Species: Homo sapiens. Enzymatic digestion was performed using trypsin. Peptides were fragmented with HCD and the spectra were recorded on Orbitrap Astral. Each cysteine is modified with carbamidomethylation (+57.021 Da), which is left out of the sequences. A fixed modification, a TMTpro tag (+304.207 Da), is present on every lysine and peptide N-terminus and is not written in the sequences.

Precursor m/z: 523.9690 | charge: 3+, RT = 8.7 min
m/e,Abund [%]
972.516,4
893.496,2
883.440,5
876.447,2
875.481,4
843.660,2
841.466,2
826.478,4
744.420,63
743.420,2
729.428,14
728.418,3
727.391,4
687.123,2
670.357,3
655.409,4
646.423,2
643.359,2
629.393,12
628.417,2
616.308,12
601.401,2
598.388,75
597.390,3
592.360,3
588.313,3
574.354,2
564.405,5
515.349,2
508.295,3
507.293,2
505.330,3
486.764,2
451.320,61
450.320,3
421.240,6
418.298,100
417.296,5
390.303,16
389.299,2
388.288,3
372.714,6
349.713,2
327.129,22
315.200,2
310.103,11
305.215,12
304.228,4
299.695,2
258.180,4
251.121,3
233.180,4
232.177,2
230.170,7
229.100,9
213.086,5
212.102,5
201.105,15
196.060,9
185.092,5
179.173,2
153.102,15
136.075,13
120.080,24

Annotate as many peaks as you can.
451.320 = y1 +K | 598.388 = y2 +F | 299.695 = y2²⁺ | 729.428 = y3 +M | 826.478 = y4 +P | 418.298 = b1 +L | 515.349 = b2 +P | 629.393 = b3 +N | 744.420 = b4 +D | 841.466 = b5 +P | 972.516 = b6 +M | 727.391 = b4-NH3 | 390.303 = a1 | 601.401 = a3 | 185.092 = internal DP-CO | 201.105 = internal PM-CO | 212.102 = internal PN | 213.086 = internal DP | 229.100 = internal PM | 327.129 = internal PND | 120.080 = immonium F | 305.215 = intact tag

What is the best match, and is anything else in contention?
LPNDPMFK [very high, 99%]

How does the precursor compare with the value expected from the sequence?
The calculated m/z is 523.9700, so the error is -1.9 ppm.

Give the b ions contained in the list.
b1, b2, b3, b4, b5 and b6.

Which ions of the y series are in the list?
y1, y2, y3 and y4.